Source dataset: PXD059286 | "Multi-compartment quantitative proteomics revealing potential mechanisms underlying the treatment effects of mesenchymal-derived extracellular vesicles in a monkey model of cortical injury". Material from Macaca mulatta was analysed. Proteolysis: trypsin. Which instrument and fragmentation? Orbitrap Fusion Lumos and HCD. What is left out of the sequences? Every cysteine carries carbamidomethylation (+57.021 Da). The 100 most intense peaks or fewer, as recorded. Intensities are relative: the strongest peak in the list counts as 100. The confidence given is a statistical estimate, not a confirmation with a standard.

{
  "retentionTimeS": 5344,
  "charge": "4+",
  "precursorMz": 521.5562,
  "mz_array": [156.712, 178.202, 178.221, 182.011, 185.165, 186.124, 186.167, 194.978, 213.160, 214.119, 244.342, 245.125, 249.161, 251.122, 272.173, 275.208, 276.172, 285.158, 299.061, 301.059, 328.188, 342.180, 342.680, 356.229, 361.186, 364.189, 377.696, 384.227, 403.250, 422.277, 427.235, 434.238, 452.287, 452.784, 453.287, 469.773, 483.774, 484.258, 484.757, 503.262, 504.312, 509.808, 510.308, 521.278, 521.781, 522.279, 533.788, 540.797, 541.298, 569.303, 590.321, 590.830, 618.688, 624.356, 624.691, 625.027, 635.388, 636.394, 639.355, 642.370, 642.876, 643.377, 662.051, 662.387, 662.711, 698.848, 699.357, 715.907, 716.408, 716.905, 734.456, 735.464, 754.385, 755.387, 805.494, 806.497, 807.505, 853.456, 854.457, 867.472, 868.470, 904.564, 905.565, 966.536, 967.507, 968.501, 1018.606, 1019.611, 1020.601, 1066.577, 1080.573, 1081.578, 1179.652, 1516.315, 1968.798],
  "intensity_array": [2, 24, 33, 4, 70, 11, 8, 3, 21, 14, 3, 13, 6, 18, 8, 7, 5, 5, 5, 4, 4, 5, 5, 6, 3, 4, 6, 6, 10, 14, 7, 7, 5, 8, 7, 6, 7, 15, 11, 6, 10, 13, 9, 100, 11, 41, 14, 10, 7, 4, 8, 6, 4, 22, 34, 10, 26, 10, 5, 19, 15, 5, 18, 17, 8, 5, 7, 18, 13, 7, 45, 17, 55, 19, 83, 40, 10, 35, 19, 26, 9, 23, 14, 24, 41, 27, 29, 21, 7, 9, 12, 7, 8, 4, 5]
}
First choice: VLDAVRGSPAVNVAVNVFKK, secure
PTMs: none | Monoisotopic mass: 2082.1950 Da | Precursor error: +0.4 ppm | Share of listed intensity explained: 48% | Bond coverage: 11 of 19 | Neutral mass: 2082.196 Da | Residues the ladder does not order: A4-A10, N16-V17
Fragment matches: y7 805.494 | a2 185.165 | y6 734.456 | y7 13C 806.497 | y18^3 13C 624.691 | y9 1018.606 | y5 635.388 | b10 966.536 | y8 904.564 | y18^3 624.356 | y9 13C 1019.611 | b2 213.160 | y19^3 662.051 | b15-H2O^2 715.907 | y6 13C 735.464 | y19^3 13C 662.387 | y3 422.277 | int(VN) 214.119 | y8 13C 905.565 | y9^2 509.808 | b15-H2O^2 13C 716.408 | int(VN-CO) 186.124 | y7^2 403.250 | y5 13C 636.394 | y18^3 13C2 625.027 | y7 13C2 807.505 | y9^2 13C 510.308 | y8^2 452.784 | a2 13C 186.167 | b12 1179.652 | b15-H2O^2 13C2 716.905 | y2 275.208 | y8^2 13C 453.287 | b10^2 483.774 | int(AVNV) 384.227 | int(AVN) 285.158 | int(FK) 276.172 | b3 328.188 | int(NVF) 361.186